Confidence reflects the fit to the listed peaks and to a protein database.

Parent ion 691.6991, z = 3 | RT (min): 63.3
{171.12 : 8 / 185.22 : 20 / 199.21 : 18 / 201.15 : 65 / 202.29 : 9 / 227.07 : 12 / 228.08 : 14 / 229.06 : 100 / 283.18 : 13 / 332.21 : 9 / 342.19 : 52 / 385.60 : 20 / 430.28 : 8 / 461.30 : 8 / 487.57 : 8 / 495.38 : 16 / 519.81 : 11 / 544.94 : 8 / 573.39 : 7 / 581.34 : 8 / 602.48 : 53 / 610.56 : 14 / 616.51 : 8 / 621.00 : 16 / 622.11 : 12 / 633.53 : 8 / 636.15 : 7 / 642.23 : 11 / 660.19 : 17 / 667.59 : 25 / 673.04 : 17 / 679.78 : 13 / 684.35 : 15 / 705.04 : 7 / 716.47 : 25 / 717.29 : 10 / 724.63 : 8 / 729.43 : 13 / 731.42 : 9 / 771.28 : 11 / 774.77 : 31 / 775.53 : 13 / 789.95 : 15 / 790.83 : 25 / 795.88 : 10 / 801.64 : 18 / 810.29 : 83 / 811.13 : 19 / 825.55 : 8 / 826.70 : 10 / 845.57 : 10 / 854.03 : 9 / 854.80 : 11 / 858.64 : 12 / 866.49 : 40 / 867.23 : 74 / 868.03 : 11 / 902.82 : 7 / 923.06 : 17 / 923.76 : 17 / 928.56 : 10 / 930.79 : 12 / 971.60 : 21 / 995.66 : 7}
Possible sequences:
1) DLLLASDFNIKNPHYGQK	fairly confident, 90%
Modified residues: none | Elemental formula: C94H145N25O28 | Theoretical neutral mass: 2072.0691 Da | Error: +3.1 ppm | Matched intensity: 41% | Bonds covered: 8 of 17 | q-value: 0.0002 | Measured neutral mass: 2072.075 Da
Assignments: 332.21 [y3] | 729.43 [y6] | 971.60 [y8] | 774.77 [y13^2] | 810.29 [y14^2] | 866.49 [y15^2] | 923.06 [y16^2] | 229.06 [b2] | 342.19 [b3] | 673.04 [b12^2] | 789.95 [b14^2] | 581.34 [b15^3] | 825.55 [y7-18] | 201.15 [a2] | 495.38 [y4 or b9^2]

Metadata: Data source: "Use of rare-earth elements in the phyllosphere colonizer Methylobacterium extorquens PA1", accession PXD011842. Sample: Methylorubrum extorquens PA1. Sample conditions: strain: PA1; material: bacterial cells. Protein cleavage by trypsin. The fragmentation method was HCD, and the measurements were made on Orbitrap Fusion. Low-resolution MS/MS; allow 0.5 m/z on fragment masses.